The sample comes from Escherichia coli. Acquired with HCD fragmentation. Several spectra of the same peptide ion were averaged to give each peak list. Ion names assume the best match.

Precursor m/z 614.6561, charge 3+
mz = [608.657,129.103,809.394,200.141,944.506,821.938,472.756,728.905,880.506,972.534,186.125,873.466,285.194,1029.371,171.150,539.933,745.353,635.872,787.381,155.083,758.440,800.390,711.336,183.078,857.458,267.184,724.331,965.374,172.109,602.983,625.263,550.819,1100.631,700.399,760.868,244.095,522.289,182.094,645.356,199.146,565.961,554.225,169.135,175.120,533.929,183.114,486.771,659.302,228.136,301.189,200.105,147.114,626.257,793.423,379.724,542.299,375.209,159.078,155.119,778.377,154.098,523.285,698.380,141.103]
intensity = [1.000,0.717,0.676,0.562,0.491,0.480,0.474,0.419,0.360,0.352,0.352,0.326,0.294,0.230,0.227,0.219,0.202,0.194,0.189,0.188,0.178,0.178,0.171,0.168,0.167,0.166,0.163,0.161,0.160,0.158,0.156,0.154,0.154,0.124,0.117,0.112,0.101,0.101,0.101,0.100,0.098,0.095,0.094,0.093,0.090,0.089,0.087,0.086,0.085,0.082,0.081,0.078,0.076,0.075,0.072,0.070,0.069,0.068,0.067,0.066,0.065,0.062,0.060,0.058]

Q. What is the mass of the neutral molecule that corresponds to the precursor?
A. Result 1840.946 Da; calc: (m/z − 1.00728) × 3.

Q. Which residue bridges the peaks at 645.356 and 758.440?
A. With a residue mass of 113.084, leucine or isoleucine (L/I) matches the gap of 113.084.

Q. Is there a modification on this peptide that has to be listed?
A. The answer is no.

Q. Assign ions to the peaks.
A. 147.114 = y1, 375.209 = y3, 645.356 = y5, 758.440 = y6, 379.724 = y6^2, 873.466 = y7, 972.534 = y8, 486.771 = y8^2, 1100.631 = y9, 550.819 = y9^2, 635.872 = y11^2, 700.399 = y12^2, 728.905 = y13^2, 793.423 = y14^2, 821.938 = y15^2, 857.458 = y16^2, 200.105 = b2, 129.103 = y1-H2O, 182.094 = b2-H2O, 183.078 = b2-NH3, 554.225 = b6-H2O, 625.263 = b7-H2O, 724.331 = b8-H2O, 172.109 = a2, 608.657 = p-H2O^3, 200.141 = internal LN-CO, 228.136 = internal LN, 244.095 = internal GEG, 626.257 = b7-H2O 13C

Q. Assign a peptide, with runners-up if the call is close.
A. QAGEGEAVKVDLNRPMK (confidence 99%)